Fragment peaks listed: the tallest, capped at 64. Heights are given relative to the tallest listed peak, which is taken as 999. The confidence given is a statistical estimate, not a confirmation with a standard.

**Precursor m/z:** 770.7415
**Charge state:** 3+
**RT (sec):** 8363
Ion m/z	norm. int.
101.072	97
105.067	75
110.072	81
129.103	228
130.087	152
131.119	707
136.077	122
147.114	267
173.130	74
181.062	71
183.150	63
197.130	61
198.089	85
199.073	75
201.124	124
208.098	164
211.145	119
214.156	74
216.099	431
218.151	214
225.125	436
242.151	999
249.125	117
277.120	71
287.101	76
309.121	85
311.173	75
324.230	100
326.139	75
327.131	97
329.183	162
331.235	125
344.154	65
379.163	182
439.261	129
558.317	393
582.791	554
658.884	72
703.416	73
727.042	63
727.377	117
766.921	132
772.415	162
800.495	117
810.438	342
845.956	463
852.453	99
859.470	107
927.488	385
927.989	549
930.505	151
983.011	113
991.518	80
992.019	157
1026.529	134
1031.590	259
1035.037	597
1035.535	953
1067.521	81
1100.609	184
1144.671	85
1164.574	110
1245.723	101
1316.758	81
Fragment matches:
147.114 → y1
218.151 → y2
331.235 → y3
703.416 → y6
1031.590 → y9
1144.671 → y10
1245.723 → y11
1316.758 → y12
658.884 → y12++
766.921 → y14++
810.438 → y15++
845.956 → y16++
927.488 → y17++
991.518 → y18++
1035.037 → y19++
242.151 → b2
329.183 → b3
129.103 → y1-H2O
130.087 → y1-NH3
201.124 → y2-NH3
983.011 → y18-NH3++
1026.529 → y19-NH3++
225.125 → b2-NH3
311.173 → b3-H2O
214.156 → a2
198.089 → int QS-H2O
216.099 → int QS
379.163 → int SQY
101.072 → imm. Q
136.077 → imm. Y
927.989 → y17++ iso1
992.019 → y18++ iso1
1035.535 → y19++ iso1
Proposed sequence: LQSQYASSEATISQLRSELAK, probability 99%
PTMs: none; Chemical formula: C98H164N28O36; Calculated monoisotopic mass: 2309.1863 Da; Intensity explained: 65%; Backbone bonds with an ion: 14 of 20; Source protein: Early endosome antigen 1 (EEA1, Q15075); Location: 258-278; Organism: Homo sapiens; Measured neutral mass: 2309.203 Da; Residues the ladder does not order: L1-Q2, S8-E9, S13-L15, R16-E18

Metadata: The sample was obtained from Homo sapiens. Sample conditions: method: Q Exactive, LC-MS/MS. The protein sample was treated with trypsin for digestion. Fragmentation by HCD.